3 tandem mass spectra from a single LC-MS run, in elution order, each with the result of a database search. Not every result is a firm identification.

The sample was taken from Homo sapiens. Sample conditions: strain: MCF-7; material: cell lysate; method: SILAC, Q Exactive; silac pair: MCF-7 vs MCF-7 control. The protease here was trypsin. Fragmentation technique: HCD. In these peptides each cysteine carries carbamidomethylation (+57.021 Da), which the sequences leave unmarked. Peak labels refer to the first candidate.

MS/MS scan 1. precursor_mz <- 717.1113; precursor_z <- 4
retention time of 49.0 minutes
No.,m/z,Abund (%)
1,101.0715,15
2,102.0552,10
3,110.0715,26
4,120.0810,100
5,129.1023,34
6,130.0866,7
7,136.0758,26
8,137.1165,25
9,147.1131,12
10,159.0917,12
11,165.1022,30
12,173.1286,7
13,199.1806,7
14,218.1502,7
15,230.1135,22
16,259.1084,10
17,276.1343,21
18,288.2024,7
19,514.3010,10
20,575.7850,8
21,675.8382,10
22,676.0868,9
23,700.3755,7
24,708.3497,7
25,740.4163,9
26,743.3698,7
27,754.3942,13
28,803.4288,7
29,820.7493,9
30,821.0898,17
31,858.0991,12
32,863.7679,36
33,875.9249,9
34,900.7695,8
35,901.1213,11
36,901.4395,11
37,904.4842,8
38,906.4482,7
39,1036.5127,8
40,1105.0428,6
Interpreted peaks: 147.1131 (y(1)) | 218.1502 (y(2)) | 820.7493 (y(20)^3) | 863.7679 (y(21)^3) | 906.4482 (y(22)^3) | 276.1343 (b(2)) | 129.1023 (y(1)-H2O) | 130.0866 (y(1)-NH3) | 259.1084 (b(2)-NH3) | 101.0715 (immonium Q) | 102.0552 (immonium E) | 110.0715 (immonium H) | 120.0810 (immonium F) | 136.0758 (immonium Y) | 821.0898 (y(20)^3+i)
Ranking: {"FQEAEERPKMFEELGQRLQHYAK via the M+1 peak": 0.55, "other": 0.45}

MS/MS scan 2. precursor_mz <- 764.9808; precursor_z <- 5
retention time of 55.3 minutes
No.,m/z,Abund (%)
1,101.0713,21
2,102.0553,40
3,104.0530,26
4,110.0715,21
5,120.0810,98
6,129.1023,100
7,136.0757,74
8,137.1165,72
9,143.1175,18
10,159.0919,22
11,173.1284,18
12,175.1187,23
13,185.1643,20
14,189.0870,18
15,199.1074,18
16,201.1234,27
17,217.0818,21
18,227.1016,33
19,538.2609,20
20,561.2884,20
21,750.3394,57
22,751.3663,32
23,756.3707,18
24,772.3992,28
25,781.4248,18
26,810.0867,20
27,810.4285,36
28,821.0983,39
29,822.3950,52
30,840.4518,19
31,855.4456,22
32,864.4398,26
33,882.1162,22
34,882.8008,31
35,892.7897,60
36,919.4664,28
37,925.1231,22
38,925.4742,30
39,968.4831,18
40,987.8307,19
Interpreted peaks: 175.1187 (y(1)) | 538.2609 (y(4)) | 750.3394 (y(6)) | 772.3992 (y(19)^3) | 810.0867 (y(20)^3) | 882.1162 (y(22)^3) | 925.1231 (y(23)^3) | 561.2884 (b(5)) | 822.3950 (b(7)) | 102.0553 (immonium E) | 104.0530 (immonium M) | 120.0810 (immonium F) | 136.0757 (immonium Y) | 810.4285 (y(20)^3+i)
Ranking: {"KPGMFFNPEESELDLTYGNRYKNVKLPDAYER": 0.90}
Theoretical neutral mass: 3819.8567 Da | Error: +2.9 ppm | Intensity explained: 41% | From protein: Glucose-6-phosphate 1-dehydrogenase (G6PD, P11413) | Species: Homo sapiens

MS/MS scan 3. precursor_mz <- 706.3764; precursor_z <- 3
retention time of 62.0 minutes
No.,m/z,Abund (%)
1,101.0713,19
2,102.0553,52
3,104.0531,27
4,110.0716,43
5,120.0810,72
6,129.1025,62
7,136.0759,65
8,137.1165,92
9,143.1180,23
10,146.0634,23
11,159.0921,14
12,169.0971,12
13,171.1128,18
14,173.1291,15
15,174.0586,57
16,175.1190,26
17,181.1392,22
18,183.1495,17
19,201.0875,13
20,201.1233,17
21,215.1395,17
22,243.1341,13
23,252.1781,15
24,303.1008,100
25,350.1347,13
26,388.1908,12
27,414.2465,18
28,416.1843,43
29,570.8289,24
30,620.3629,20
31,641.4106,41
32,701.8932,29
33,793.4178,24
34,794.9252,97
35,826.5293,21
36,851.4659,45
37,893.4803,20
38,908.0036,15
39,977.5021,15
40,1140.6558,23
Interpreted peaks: 175.1190 (y(1)) | 641.4106 (y(5)) | 826.5293 (y(7)) | 1140.6558 (y(10)) | 570.8289 (y(10)^2) | 620.3629 (y(11)^2) | 701.8932 (y(12)^2) | 794.9252 (y(14)^2) | 851.4659 (y(15)^2) | 908.0036 (y(16)^2) | 174.0586 (b(1)) | 303.1008 (b(2)) | 416.1843 (b(3)) | 146.0634 (a(1)) | 388.1908 (a(3)) | 143.1180 (int. LG-CO) | 171.1128 (int. LG) | 215.1395 (int. EL-CO) | 243.1341 (int. EL) | 350.1347 (int. GEY) | 101.0713 (immonium Q) | 102.0553 (immonium E) | 104.0531 (immonium M) | 136.0759 (immonium Y)
Ranking: {"[Acetyl]-MELLGEYVGQEGKPQKLR": 0.99}
Theoretical neutral mass: 2116.0987 Da | Error: +4.1 ppm | Intensity explained: 64% | From protein: EKC/KEOPS complex subunit GON7 (GON7, Q9BXV9) | Species: Homo sapiens